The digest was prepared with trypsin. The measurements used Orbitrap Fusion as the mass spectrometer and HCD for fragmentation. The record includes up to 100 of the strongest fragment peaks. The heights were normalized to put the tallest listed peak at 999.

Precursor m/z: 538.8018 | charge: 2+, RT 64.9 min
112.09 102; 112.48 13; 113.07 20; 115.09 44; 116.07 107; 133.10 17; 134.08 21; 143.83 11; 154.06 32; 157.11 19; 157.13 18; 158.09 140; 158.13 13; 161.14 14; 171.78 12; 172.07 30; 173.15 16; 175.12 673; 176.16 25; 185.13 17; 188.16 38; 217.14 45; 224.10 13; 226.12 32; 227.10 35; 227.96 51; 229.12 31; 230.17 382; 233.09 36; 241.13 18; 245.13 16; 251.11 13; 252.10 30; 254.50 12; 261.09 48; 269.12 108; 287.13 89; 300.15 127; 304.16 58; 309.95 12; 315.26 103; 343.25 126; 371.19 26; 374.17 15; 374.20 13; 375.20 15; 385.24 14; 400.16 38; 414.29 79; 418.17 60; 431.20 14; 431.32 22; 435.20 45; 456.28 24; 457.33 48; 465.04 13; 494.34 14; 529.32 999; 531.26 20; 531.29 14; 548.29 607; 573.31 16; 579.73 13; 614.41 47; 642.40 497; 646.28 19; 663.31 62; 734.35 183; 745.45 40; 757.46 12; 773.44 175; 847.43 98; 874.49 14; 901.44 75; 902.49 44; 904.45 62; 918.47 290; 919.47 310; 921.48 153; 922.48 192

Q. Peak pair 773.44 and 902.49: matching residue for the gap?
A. Spacing 129.05 -> glutamate (E), residue mass 129.04.

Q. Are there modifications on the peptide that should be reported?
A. Yes, a TMT 6/10/11-plex tag on the N-terminus.

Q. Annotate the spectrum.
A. {"b(3)+": 529.32, "y(1)+": 175.12, "y(4)+": 548.29, "b(4)+": 642.40, "tag ion": 230.17, "y(6)+": 734.35, "b(5)+": 773.44, "y(1)-NH3+": 158.09, "internal-ADL": 300.15, "b(1)+": 343.25, "a(1)+": 315.26, "immonium R-NH3": 112.09, "y(2)-NH3+": 287.13, "b(2)+": 414.29, "y(5)+": 663.31, "y(3)-NH3+": 418.17, "y(2)+": 304.16, "internal-ME": 261.09, "a(4)+": 614.41, "internal-LM-CO": 217.14, "y(3)+": 435.20, "b(6)+": 902.49, "a(5)+": 745.45, "internal-ME-CO": 233.09, "internal-DL": 229.12, "y(4)-NH3+": 531.26, "y(1)-H2O+": 157.11, "y(5)-NH3+": 646.28, "internal-LM": 245.13, "internal-LME": 374.17, "a(6)+": 874.49, "internal-ADLM": 431.20}

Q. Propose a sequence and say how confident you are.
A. [TMT6plex]-LADLMER, 99%

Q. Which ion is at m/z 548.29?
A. m/z 548.29 is due to y(4)+, that is, the last 4 residues (LMER), charge 1+.